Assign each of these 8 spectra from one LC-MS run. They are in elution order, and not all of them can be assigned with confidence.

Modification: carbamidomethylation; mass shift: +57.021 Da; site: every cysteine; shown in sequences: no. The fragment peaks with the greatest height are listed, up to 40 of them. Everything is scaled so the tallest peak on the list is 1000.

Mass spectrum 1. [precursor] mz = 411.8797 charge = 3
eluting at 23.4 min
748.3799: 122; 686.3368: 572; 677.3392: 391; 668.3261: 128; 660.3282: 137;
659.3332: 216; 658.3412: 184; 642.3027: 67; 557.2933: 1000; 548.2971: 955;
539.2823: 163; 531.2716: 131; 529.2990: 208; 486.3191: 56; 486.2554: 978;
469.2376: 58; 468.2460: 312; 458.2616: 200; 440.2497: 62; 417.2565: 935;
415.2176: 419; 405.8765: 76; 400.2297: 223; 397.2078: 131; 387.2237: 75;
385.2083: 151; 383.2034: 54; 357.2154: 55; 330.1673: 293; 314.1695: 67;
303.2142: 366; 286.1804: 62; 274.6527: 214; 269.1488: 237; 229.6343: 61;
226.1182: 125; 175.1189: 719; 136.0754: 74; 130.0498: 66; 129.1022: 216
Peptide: none found

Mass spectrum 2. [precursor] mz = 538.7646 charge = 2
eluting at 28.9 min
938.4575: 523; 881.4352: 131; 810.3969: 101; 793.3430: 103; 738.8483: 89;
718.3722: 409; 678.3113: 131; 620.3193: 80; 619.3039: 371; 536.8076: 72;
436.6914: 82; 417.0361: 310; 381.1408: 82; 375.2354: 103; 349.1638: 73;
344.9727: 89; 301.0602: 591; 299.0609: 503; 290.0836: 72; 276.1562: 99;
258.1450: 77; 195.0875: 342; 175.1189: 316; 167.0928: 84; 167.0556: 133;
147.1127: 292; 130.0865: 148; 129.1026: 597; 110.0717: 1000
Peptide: no confident match

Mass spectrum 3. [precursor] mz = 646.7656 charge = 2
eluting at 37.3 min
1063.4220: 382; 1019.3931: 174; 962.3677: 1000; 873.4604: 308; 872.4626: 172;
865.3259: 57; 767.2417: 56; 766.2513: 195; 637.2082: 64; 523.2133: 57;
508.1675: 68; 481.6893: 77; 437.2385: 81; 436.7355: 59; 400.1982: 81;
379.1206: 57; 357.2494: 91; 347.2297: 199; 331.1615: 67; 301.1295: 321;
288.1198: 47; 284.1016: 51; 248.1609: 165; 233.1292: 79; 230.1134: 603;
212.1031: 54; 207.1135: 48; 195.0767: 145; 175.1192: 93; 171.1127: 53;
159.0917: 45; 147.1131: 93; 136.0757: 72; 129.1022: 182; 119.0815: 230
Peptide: unidentified

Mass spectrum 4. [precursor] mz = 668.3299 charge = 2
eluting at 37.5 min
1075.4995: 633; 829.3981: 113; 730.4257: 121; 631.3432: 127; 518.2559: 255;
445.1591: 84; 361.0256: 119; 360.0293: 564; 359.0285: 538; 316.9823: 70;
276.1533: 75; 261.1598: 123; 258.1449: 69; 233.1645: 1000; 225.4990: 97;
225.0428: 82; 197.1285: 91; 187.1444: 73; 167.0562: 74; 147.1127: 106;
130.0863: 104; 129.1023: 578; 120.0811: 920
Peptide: FISNNEINQEK [fairly high]
Peak assignments: 120.0811 imm F | 129.1023 y1-H2O | 130.0863 y1-NH3 | 147.1127 y1 | 233.1645 a2 | 258.1449 y2-H2O | 261.1598 b2 | 276.1533 y2 | 518.2559 y4 | 631.3432 y5 | 1075.4995 y9

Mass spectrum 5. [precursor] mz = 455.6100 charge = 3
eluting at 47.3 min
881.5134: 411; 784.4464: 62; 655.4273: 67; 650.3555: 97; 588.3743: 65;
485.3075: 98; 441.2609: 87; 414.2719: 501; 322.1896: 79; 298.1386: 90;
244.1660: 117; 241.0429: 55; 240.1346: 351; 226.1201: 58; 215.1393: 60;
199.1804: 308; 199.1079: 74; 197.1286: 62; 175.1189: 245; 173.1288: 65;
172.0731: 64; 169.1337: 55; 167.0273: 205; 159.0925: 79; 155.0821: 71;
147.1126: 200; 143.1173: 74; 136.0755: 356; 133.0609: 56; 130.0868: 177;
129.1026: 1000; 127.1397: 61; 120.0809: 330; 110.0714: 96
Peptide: IIEKPEAVAPGLK [fairly high]
Peak assignments: 129.1026 y1-H2O | 130.0868 y1-NH3 | 147.1126 y1 | 199.1804 a2 | 226.1201 internal-APG | 298.1386 internal-PEA | 414.2719 y4 | 441.2609 y9^2 | 485.3075 y5 | 784.4464 y8 | 881.5134 y9

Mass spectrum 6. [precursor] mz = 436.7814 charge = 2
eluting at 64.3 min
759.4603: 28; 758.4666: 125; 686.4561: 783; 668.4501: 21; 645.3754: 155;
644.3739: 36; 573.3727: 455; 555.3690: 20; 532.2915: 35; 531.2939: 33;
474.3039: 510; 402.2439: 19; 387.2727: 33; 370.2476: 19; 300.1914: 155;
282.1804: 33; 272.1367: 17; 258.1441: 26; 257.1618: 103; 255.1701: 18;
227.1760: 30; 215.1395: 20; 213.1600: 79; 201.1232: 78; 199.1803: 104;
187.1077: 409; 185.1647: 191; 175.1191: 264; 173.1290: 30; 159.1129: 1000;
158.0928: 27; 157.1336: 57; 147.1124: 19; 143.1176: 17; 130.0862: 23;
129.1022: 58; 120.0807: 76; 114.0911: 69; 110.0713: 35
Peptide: LVSQLGKK [low] / ILSRINR at M+1 [very low]
Peak assignments (top candidate): 129.1022 y1-H2O | 130.0862 y1-NH3 | 147.1124 y1 | 185.1647 a2 | 213.1600 b2 | 282.1804 b3-H2O | 300.1914 b3 | 573.3727 y5

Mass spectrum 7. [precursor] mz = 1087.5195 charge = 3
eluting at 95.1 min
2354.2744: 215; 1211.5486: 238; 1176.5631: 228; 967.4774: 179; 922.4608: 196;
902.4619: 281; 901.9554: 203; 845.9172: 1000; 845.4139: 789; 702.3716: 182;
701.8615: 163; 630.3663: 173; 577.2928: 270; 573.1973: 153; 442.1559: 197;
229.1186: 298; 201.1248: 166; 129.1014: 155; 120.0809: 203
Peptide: unidentified

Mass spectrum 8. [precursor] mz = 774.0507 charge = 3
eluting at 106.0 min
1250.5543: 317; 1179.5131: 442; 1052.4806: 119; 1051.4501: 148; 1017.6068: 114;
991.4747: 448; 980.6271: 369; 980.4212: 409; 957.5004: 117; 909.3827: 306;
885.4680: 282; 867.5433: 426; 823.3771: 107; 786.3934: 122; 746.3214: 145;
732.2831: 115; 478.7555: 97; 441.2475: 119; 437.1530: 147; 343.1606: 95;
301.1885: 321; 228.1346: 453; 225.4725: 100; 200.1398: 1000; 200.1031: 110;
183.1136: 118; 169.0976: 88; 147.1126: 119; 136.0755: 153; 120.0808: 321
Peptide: no reliable match

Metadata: The biological material was derived from Solanum lycopersicum. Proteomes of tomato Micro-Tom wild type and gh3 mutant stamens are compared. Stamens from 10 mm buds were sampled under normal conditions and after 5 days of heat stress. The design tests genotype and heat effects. Stamens ground, lysed in SDT buffer, FASP tryptic digestion, nano-UPLC coupled to Q Exactive Plus orbitrap mass spectrometer. Protein digestion was performed with trypsin.